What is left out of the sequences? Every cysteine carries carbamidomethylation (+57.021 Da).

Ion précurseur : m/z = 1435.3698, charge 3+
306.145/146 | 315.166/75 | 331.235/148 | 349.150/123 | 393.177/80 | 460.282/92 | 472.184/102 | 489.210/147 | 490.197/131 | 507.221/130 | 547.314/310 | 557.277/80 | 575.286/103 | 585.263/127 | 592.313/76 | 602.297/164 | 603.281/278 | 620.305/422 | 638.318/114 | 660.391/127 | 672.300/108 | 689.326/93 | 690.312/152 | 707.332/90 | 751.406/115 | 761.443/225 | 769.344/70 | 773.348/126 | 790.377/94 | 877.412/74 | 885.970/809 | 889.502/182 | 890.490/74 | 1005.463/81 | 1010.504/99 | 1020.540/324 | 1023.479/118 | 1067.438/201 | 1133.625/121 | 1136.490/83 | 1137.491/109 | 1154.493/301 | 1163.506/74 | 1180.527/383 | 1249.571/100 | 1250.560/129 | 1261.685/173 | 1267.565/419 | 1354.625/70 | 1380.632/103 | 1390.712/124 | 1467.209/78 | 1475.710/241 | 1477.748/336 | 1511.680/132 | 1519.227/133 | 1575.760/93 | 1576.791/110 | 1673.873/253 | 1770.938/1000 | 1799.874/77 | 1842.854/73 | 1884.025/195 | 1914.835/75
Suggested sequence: SAFSNLSTSQMLSPAQDSHTNTDLPPVSEQIMQTLSELAK
Reliability: 99%
Alternatives: none
Modifications: none | Molecular formula: C182H295N49O67S2 | Calculated monoisotopic mass: 4303.0624 Da | Mass error: +5.8 ppm | Matched intensity: 80% | Protein's organism: Homo sapiens | Order taken from the database: S1-F3, T8-Q10, P14-D23, P26-V27, L38-K40
What each peak is:
| m/z | ion |
|---|---|
| 306.145 | b3 |
| 315.166 | SNL internal |
| 331.235 | y3 |
| 349.150 | FSN internal |
| 393.177 | b4 |
| 460.282 | y4 |
| 489.210 | b5-H2O |
| 490.197 | b5-NH3 |
| 507.221 | b5 |
| 547.314 | y5 |
| 592.313 | a6 |
| 602.297 | b6-H2O |
| 603.281 | b6-NH3 |
| 620.305 | b6 |
| 638.318 | PPVSEQ internal |
| 660.391 | y6 |
| 689.326 | b7-H2O |
| 690.312 | b7-NH3 |
| 707.332 | b7 |
| 761.443 | y7 |
| 790.377 | b8-H2O |
| 877.412 | b9-H2O |
| 885.970 | y16²⁺ |
| 889.502 | y8 |
| 1005.463 | b10-H2O |
| 1020.540 | y9 |
| 1023.479 | b10 |
| 1133.625 | y10 |
| 1136.490 | b11-H2O |
| 1137.491 | b11-NH3 |
| 1154.493 | b11 |
| 1249.571 | b12-H2O |
| 1250.560 | b12-NH3 |
| 1261.685 | y11 |
| 1267.565 | b24²⁺ |
| 1354.625 | b13 |
| 1390.712 | y12 |
| 1467.209 | y27-NH3²⁺ |
| 1475.710 | y27²⁺ |
| 1477.748 | y13 |
| 1519.227 | y28²⁺ |
| 1575.760 | y29²⁺ |
| 1673.873 | y15 |
| 1770.938 | y16 |
| 1842.854 | y34²⁺ |
| 1884.025 | y17 |

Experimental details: Material from Homo sapiens was analysed. Recorded for this sample: material: cell line; strain: OVCAR5. The enzyme used for digestion was trypsin. Fragmentation: HCD.